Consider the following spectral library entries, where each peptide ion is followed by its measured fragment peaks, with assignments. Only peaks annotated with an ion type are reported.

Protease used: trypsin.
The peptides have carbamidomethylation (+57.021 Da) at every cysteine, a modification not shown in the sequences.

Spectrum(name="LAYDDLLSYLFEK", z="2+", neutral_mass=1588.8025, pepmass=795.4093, mass=[129.102,130.086,136.076,147.113,157.133,183.113,185.128,201.123,207.112,229.118,233.092,235.107,251.102,258.144,276.155,279.097,342.202,344.146,346.175,348.191,350.133,364.185,394.124,423.223,457.227,463.221,465.165,507.208,511.253,536.308,550.250,560.232,578.243,699.369,786.402,899.485,1012.570,1127.591,1242.625,1405.681,1476.724], h=[7,5,100,13,58,5,50,6,12,9,6,6,14,15,15,21,6,11,7,6,6,12,47,43,7,6,9,8,6,32,5,5,12,27,86,68,27,37,47,34,14], label=["y1-H2O","y1-NH3","immonium Y","y1","a2","int(LS-H2O)","b2","int(LS)","int(AY-CO)","int(DL)","int(SY-H2O)","int(AY)","int(SY)","y2-H2O","y2","int(YD)","int(DLL)","int(DDL)","int(LSY-H2O)","b3","int(AYD)","int(LSY)","int(YDD)","y3","int(DDLL)","b4","int(AYDD)","int(YDDL)","int(SYLF)","y4","a5","b5-H2O","b5","y5","y6","y7","y8","y9","y10","y11","y12"])
Confidence in the match: 99%